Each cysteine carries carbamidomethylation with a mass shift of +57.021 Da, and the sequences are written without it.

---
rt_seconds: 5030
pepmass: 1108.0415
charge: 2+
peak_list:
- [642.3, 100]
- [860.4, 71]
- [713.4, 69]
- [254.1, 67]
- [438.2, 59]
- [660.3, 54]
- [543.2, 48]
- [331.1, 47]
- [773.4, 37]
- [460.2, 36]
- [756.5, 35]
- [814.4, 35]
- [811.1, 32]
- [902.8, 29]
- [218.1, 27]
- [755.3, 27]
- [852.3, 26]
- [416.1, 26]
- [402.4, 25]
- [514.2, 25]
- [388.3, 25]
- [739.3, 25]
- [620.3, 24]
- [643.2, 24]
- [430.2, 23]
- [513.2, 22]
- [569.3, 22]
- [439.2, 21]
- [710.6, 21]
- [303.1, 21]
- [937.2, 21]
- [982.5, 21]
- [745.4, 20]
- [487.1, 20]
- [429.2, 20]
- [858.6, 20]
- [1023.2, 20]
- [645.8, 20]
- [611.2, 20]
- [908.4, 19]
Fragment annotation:
b2 218.1
a3 303.1
b3 331.1
y3 388.3
b4 460.2
b5-H2O 543.2
b6-H2O 642.3
b6-H2O isotope 643.2
b6 660.3
y6 713.4
a7 745.4
b7-H2O 755.3
b7 773.4
y7 814.4
Rank 1: CGIETVILCPEETPEVNVR
Confidence: 99%
Elemental formula: C93H155N25O33S2; Calculated mass: 2214.0661 Da; Cleavages seen: 8 of 18; Observed mass: 2214.068 Da; Stretches of unproven order: C1-G2, T5-V6, L8-E12, P14-V16, N17-R19

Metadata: The study's record names Rhizobium sp. Leaf68 and Sphingomonas sp. Leaf257. Proteolysis was carried out with trypsin. Run on Orbitrap Fusion, fragmented with HCD. Fragments were measured at unit resolution, so match them within 0.5 m/z.